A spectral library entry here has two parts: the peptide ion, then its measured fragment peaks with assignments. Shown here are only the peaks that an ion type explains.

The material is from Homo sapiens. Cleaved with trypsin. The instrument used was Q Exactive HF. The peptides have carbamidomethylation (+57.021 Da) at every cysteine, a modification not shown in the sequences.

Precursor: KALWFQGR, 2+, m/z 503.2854
> 101.11:8 <a(1)>
> 120.08:72 <imm(F)>
> 159.09:9 <imm(W)>
> 175.12:33 <y(1)>
> 182.13:10 <b(2)-H2O>
> 183.11:14 <b(2)-NH3>
> 200.14:14 <b(2)>
> 507.27:50 <y(4)>
> 693.34:100 <y(5)>
> 806.43:95 <y(6)>
> 877.46:88 <y(7)>
Estimated confidence: very strong, 99%

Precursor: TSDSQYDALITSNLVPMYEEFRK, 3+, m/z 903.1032
> 136.08:4 <imm(Y)>
> 161.09:12 <a(2)>
> 171.08:3 <b(2)-H2O>
> 189.09:10 <b(2)>
> 202.08:4 <SN internal>
> 203.07:3 <SD internal>
> 216.10:4 <SQ internal>
> 286.10:6 <b(3)-H2O>
> 304.11:3 <b(3)>
> 350.13:3 <YDA internal>
> 416.21:10 <ITSN internal>
> 450.29:3 <y(3)>
> 463.22:3 <YDAL internal>
> 550.26:23 <y(8)++>
> 579.32:3 <y(4)>
> 708.37:4 <y(5)>
> 871.42:11 <y(6)>
> 963.42:4 <b(9)-H2O>
> 981.42:4 <b(9)>
> 1094.49:3 <b(10)>
> 1099.52:100 <y(8)>
> 1198.58:13 <y(9)>
> 1425.69:3 <y(11)>
> 1613.79:5 <y(13)>
Estimated confidence: very strong, 99%

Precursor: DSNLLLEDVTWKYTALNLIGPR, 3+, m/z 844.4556
> 159.09:17 <imm(W)>
> 175.07:13 <a(2)>
> 175.12:11 <y(1)>
> 200.14:23 <NL-CO internal>
> 202.08:11 <SN internal>
> 228.13:39 <NL internal>
> 299.10:12 <b(3)-H2O>
> 317.11:59 <b(3)>
> 329.19:44 <y(3)>
> 402.20:18 <a(4)>
> 430.19:38 <b(4)>
> 442.28:12 <y(4)>
> 669.40:16 <y(6)>
> 782.48:14 <y(7)>
> 853.52:21 <y(8)>
> 954.57:45 <y(9)>
> 995.04:39 <y(17)++>
> 1051.58:14 <y(18)++>
> 1117.64:100 <y(10)>
> 1245.72:20 <y(11)>
Estimated confidence: very strong, 99%

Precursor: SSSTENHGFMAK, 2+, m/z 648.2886
> 110.07:20 <imm(H)>
> 129.10:100 <y(1)-H2O>
> 130.09:65 <y(1)-NH3>
> 147.08:74 <a(2)>
> 147.11:99 <y(1)>
> 157.06:17 <b(2)-H2O>
> 175.07:50 <b(2)>
> 218.15:57 <y(2)>
> 244.09:26 <b(3)-H2O>
> 345.14:22 <b(4)-H2O>
> 349.19:27 <y(3)>
> 402.70:16 <y(7)++>
> 517.74:13 <y(9)++>
> 553.28:64 <y(5)>
> 561.26:20 <y(10)++>
> 690.34:25 <y(6)>
> 804.38:25 <y(7)>
> 947.38:23 <b(9)>
> 1034.46:24 <y(9)>
Estimated confidence: very strong, 99%

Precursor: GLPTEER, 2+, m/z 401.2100
> 112.09:5 <imm(R-NH3)>
> 143.12:53 <a(2)>
> 158.09:6 <y(1)-NH3>
> 171.11:19 <b(2)>
> 175.12:100 <y(1)>
> 199.11:4 <PT internal>
> 304.16:18 <y(2)>
> 316.15:49 <y(5)++>
> 433.20:14 <y(3)>
> 534.25:49 <y(4)>
> 631.30:44 <y(5)>
Estimated confidence: very strong, 99%